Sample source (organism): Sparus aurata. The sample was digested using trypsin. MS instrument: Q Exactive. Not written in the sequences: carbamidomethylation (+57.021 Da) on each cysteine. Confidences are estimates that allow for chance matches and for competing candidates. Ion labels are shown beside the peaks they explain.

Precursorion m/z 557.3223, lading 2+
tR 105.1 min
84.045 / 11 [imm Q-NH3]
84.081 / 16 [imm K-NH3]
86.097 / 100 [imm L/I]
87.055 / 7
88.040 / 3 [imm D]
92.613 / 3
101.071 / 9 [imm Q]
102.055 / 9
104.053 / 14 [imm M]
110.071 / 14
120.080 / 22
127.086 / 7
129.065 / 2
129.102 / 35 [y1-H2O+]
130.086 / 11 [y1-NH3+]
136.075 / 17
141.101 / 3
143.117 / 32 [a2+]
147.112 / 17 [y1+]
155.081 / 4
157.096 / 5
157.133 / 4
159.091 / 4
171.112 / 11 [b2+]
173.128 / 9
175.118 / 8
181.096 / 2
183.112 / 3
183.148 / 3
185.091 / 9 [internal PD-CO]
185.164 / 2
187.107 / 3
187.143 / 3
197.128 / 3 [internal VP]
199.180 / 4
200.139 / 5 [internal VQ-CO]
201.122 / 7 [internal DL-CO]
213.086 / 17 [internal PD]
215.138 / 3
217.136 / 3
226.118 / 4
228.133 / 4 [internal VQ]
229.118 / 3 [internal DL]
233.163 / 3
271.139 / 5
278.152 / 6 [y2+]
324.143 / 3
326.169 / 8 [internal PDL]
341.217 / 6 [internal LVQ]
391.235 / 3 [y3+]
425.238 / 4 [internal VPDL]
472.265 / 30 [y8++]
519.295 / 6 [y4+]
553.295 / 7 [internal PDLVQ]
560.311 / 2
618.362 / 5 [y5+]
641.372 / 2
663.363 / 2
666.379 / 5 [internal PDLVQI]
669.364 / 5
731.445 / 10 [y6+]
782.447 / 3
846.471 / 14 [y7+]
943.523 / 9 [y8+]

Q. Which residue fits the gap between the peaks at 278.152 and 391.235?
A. Subtraction gives 113.083, which matches the residue mass of leucine or isoleucine (L/I) (113.084).

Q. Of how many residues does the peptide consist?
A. Residue count: 10.

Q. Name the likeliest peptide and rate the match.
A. AVPDLVQIMK, very high, 99%

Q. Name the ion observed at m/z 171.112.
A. m/z 171.112 is b2+: the first 2 residues (AV), charge 1+.

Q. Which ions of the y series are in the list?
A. y1, y2, y3, y4, y5, y6, y7 and y8.